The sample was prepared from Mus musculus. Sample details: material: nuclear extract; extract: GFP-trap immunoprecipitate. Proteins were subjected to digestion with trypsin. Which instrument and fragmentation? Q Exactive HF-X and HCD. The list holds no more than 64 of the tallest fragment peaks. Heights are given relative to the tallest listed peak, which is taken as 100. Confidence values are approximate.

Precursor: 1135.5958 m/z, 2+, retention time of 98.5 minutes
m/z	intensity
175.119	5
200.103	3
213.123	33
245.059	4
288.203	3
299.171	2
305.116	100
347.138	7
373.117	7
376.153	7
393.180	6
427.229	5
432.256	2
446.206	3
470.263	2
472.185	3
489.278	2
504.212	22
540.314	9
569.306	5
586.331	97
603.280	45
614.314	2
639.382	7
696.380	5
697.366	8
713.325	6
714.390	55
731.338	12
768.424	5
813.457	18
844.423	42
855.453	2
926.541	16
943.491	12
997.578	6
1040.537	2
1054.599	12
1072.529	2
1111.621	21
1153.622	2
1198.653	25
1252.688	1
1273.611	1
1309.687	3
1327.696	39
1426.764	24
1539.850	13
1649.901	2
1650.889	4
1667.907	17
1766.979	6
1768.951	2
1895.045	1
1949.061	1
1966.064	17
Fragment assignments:
586.331	y5
813.457	y7
926.541	y8
997.578	y9
569.306	y5-NH3
175.119	y1
1273.611	b11
Candidate: SPWIETEIGYPAIINKEGPR
Est. probability: 65%
Alternative assignments: something else (35%)